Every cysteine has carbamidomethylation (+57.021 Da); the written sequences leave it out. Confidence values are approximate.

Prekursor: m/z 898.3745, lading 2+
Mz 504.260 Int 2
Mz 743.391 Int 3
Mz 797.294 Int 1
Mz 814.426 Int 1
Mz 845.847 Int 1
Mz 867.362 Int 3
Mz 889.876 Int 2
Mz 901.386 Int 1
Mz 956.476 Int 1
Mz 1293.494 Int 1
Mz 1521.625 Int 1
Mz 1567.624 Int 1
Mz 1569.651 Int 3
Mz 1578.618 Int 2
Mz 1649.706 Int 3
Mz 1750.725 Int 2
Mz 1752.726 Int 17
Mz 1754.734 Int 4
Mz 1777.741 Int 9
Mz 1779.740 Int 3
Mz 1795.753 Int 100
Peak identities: 504.26 is y4; 743.39 is y7; 814.43 is y8; 889.88 is precursor-NH3 2+; 1567.62 is y16; 1795.75 is precursor
Candidate: VEAETDAAAAAPAAVEEK + an iron(III) ion in place of three protons (+52.911 Da) (site open) (prob. 40%)
Observed mass: 1794.734 Da

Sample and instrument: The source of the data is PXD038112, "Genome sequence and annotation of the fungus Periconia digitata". The sample is from Periconia digitata. Sample details: strain: Y3 (CNCM I-4278); material: mycelium. The proteins had been digested by trypsin. Acquisition instrument: timsTOF Pro.